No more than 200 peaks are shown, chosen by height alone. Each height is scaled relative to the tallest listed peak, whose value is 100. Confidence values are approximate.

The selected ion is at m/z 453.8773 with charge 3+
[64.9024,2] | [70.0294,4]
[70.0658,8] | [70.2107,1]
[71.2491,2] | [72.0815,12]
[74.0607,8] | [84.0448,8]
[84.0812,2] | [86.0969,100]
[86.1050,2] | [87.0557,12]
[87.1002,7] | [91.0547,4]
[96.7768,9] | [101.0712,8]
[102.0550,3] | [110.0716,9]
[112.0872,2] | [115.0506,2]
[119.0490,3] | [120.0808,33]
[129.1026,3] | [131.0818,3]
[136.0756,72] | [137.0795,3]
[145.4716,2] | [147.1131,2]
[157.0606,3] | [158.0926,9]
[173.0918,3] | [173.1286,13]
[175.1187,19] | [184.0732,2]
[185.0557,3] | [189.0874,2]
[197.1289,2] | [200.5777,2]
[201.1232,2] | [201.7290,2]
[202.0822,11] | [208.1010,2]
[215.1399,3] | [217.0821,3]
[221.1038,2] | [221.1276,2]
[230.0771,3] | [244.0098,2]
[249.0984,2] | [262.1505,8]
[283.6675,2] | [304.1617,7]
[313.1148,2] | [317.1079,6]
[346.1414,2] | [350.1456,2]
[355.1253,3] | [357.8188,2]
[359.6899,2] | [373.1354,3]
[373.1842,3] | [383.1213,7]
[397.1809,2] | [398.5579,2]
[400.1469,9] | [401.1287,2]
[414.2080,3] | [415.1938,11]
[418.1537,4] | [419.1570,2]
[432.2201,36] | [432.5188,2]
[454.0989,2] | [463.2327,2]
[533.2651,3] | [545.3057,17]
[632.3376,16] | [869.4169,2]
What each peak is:
mz,ion
175.1187,y1
304.1617,y2
432.2201,y3
545.3057,y4
632.3376,y5
202.0822,b2
317.1079,b3
418.1537,b4
158.0926,y1-NH3
414.2080,y3-H2O
415.1938,y3-NH3
208.1010,y3-NH3++
184.0732,b2-H2O
185.0557,b2-NH3
400.1469,b4-H2O
401.1287,b4-NH3
173.1286,int. SL-CO
189.0874,int. DT-CO
201.1232,int. SL
217.0821,int. DT
230.0771,int. ND
74.0607,imm(T)
84.0448,imm(E-H2O)
86.0969,imm(L/I)
87.0557,imm(N)
101.0712,imm(Q)
102.0550,imm(E)
112.0872,imm(R-NH3)
120.0808,imm(F)
136.0756,imm(Y)
87.1002,imm(L/I) isotope
137.0795,imm(Y) isotope
419.1570,b4 isotope
Interpretation: SNDTFYSLQER
Estimated probability: 0.99
Close rivals: n/a
Mods: none | Calculated monoisotopic mass: 1358.6103 Da | Error: -0.1 ppm | Explained intensity: 75% | Cleavages seen: 8 of 10 | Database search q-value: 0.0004 | From protein: N-acetylmuramoyl-L-alanine amidase LytC (lytC, Q02114)

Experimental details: The study covers Escherichia coli and Bacillus subtilis subsp. subtilis 6051-HGW. Sample conditions: strain: ATCC 6051; material: cells; medium: Bacillus minimal medium with glucose; treatment: glucose-2-13C labeling; dose: 0% 13C2 glucose (natural abundance). Cleavage enzyme: trypsin. Fragmentation by HCD; spectra measured on Q Exactive Plus.